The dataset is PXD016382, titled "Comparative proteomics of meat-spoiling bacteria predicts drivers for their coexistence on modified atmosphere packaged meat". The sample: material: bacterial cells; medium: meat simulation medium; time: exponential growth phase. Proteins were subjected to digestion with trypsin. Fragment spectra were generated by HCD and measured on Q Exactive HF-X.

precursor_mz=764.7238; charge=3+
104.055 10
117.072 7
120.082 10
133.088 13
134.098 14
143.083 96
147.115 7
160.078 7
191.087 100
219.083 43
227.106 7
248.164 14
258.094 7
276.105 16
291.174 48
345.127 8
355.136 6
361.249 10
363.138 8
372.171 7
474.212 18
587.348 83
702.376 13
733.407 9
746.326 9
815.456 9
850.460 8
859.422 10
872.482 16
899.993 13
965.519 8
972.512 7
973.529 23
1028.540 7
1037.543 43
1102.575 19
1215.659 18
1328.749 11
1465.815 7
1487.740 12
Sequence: SMGSMVAYHLLETGLDPELTK (high, 99%)
PTMs: none | Formula: C100H162N24O33S2 | Mass error: +13.9 ppm | Matched intensity: 67% | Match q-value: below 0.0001 | Precursor neutral mass: 2291.150 Da | Order not fixed by the main ion series: S1-M2, A7-Y8, P17-E18
Marked peaks: 104.055 (immonium M), 147.115 (y1), 191.087 (a2), 219.083 (b2), 227.106 (int PE), 248.164 (y2), 258.094 (b3-H2O), 276.105 (b3), 345.127 (b4-H2O), 361.249 (y3), 363.138 (b4), 372.171 (int AYH), 587.348 (y5), 702.376 (y6), 733.407 (y13++), 815.456 (y7), 850.460 (y15++), 872.482 (y8), 899.993 (y16++), 965.519 (y17++), 973.529 (y9), 1028.540 (y19-H2O++), 1037.543 (y19++), 1102.575 (y10), 1215.659 (y11), 1328.749 (y12), 1465.815 (y13)